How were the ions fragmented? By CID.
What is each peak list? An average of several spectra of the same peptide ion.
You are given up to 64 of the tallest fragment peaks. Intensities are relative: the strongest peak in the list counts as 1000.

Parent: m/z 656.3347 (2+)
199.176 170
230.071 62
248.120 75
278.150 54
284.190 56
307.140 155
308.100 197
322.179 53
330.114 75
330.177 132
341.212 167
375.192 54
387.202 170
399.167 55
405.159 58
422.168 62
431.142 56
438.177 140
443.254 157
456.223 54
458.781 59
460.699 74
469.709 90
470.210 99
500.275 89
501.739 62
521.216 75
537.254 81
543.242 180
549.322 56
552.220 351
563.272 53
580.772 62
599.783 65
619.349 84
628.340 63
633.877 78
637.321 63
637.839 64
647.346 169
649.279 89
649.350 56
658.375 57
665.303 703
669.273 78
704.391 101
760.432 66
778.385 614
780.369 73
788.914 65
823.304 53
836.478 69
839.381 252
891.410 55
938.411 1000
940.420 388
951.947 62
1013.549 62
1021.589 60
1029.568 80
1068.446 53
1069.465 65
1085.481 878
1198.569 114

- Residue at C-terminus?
  K = lysine.

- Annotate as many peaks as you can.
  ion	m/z
y(2)	307.140
y(3)	438.177
y(4)	552.220
y(5)	665.303
y(6)	778.385
y(7)	938.411
y(7)(2+)	469.709
y(8)	1085.481
y(8)(2+)	543.242
y(9)	1198.569
y(9)(2+)	599.783
b(5)	647.346
b(6)	760.432
y(8)-NH3	1068.446
a(2)	199.176
a(5)	619.349
int FC(+57.02)	308.100
int ILN	341.212
int C(+57.02)IL	387.202
y(7)(2+)+i	470.210
y(8)-NH3+i	1069.465

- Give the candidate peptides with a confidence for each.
  LLFC(+57.02)ILNMC(+57.02)K
Conf.: almost certain, 99%